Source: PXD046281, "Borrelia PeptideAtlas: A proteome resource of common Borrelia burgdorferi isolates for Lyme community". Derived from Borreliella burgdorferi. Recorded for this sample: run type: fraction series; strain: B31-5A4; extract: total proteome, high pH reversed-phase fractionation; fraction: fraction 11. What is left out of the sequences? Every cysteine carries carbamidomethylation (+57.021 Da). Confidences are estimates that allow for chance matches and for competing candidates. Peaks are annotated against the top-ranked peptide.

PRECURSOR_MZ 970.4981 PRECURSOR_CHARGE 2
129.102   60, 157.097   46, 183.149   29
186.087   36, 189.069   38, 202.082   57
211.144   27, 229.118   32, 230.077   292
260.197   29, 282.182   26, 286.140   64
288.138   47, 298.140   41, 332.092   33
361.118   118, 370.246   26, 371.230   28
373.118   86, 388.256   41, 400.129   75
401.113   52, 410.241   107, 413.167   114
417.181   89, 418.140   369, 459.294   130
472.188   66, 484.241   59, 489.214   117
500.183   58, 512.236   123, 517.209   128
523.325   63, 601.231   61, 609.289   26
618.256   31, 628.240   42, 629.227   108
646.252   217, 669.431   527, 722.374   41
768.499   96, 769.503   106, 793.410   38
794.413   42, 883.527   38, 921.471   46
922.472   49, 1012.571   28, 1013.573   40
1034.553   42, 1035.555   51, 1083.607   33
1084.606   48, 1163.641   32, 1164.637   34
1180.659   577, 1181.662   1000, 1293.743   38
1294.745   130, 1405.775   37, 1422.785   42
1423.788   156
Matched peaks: 260.197 = y2 +LK, 388.256 = y3 +Q, 459.294 = y4 +A, 669.431 = y6 +PI, 768.499 = y7 +V, 883.527 = y8 +D, 1012.571 = y9 +E, 1083.607 = y10 +A, 1180.659 = y11 +P, 1293.743 = y12 +I, 1422.785 = y13 +E, 129.102 = y1-18, 370.246 = y3-18, 371.230 = y3-17, 1163.641 = y11-17, 401.113 = b4-18, 500.183 = b5-18, 629.227 = b6-18, 282.182 = internal IPA, 286.140 = internal GVE, 298.140 = internal PAE, 410.241 = internal PIAQ, 413.167 = internal PAED, 512.236 = internal PAEDV, 523.325 = internal PIAQL, 609.289 = internal PAEDVP, 1164.637 = y11-17 iso1
Likeliest peptide: [+42.0106]-GDM[+15.9949]GVEIPAEDVPIAQLK 0.90
Modified residues: acetylation on the N-terminus and oxidation on M3
Precursor mass error: +10.7 ppm
Matched intensity: 39%
Order not shown by the fragments: G1-V5, P13-I14, L17-K18